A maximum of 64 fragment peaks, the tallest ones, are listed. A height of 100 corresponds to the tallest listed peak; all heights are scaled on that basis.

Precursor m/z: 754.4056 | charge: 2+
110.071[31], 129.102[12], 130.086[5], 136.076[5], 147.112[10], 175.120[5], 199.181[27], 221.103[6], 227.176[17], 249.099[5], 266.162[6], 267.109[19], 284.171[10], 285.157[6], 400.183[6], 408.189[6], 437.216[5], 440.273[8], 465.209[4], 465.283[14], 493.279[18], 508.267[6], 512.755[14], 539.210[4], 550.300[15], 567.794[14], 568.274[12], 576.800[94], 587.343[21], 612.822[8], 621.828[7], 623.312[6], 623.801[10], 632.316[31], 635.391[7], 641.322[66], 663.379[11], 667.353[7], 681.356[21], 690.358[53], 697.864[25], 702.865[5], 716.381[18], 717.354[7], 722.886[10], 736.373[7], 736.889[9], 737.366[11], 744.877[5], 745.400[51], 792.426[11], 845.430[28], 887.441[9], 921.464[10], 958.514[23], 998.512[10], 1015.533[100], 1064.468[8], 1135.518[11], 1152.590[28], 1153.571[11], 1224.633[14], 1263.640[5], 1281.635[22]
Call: LIEHGLEEFRHK (prob. 0.99)
PTMs: none; Calculated monoisotopic mass: 1506.7943 Da; Precursor error: +1.5 ppm; Explained intensity: 77%; From protein: Anaerobic Ribonucleoside-triphosphate reductase (nrdD, Q6M0P2); Location: 156-167; Protein's organism: Methanococcus maripaludis; Observed mass: 1506.797 Da
Annotated peaks:
y8 1015.533
y9^2 576.800
y10^2 641.322
prec-H2O^2 745.400
immonium H 110.071
y10-H2O^2 632.316
y6 845.430
y9 1152.590
a2 199.181
y11^2 697.864
y7 958.514
y10 1281.635
y4 587.343
b11^2 681.356
internal-EH 267.109
b4 493.279
y5 716.381
b2 227.176
b5 550.300
b10 1224.633
a4 465.283
y9-H2O^2 567.794
y1-H2O 129.102
b7 792.426
b6 663.379
y1 147.112
b8 921.464
y2 284.171
y8-NH3 998.512
b10^2 612.822
y3 440.273
a6 635.391
y8^2 508.267
y2-H2O 266.162
internal-EH-H2O 249.099
internal-IEHG 437.216
y10-H2O 1263.640
y1-NH3 130.086

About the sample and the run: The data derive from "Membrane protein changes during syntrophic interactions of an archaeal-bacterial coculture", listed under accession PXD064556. The study covers Nitratidesulfovibrio vulgaris str. Hildenborough and Methanococcus maripaludis S2. The sample: treatment: monoculture; material: whole cells; medium: CCMA medium, anaerobic, 37 °C; time: stationary phase. Proteolysis: trypsin. The instrument was Orbitrap Exploris 480, and the fragmentation method was HCD.